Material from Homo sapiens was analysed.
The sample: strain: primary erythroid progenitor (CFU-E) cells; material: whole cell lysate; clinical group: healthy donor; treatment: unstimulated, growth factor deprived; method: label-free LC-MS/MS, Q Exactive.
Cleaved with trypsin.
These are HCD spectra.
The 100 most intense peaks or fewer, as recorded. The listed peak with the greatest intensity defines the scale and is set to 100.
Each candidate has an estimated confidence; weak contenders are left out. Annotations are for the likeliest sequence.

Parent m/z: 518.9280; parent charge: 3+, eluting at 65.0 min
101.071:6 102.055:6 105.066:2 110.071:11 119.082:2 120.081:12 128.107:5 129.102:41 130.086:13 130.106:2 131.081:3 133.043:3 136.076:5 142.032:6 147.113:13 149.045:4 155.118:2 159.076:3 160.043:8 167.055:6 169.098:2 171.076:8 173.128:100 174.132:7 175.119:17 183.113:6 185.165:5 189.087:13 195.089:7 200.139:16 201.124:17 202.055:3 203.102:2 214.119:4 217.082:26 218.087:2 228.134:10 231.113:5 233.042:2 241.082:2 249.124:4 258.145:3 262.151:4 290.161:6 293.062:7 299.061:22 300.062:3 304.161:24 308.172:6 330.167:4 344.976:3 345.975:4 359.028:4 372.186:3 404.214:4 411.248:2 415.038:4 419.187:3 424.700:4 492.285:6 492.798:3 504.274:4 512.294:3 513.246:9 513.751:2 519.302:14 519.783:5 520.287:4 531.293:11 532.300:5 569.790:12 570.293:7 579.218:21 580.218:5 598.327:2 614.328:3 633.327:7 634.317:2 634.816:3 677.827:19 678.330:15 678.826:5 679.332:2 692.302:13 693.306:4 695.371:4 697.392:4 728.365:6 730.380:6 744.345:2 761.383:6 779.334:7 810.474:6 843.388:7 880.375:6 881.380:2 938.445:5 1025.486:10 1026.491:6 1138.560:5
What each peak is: a2 = 173.13, y1-H2O = 129.10, y11 2+ = 677.83, b2 = 201.12, y1 = 147.11, y1-NH3 = 130.09, y9 2+ = 569.79, y8 = 1025.49, y8 2+ = 513.25, a2 13C = 174.13, y9 2+ 13C = 570.29, imm(E) = 102.06, imm(Q) = 101.07, y8 13C = 1026.49, b2-H2O = 183.11, y9 = 1138.56, imm(Y) = 136.08, y7 = 938.45, int ISE = 330.17, y5 = 695.37, y3 = 404.21, y2-H2O = 258.15, y8 2+ 13C = 513.75, y1-H2O 13C = 130.11, y10 2+ = 634.32
First choice: SISELSDQYKQEK
Probability correct: 0.99
Modified residues: none
Molecular formula: C66H107N17O26
Monoisotopic mass: 1553.7573 Da
Explained intensity: 39%
Bonds covered: 8 of 12
Protein's organism: Homo sapiens
Neutral mass: 1553.762 Da
Residues the ladder does not order: S1-I2, D7-Q8, Y9-K10, Q11-E12
Another precursor seems to contribute: KPASFM(+15.99)TSIC(+57.02)DER, charge 3, m/z 519.91; its peaks: y1 = 175.12, y2 = 304.16, y3 = 419.19, b5 = 531.29, y4 = 579.22, b6 = 678.33, y5 = 692.30, y6 = 779.33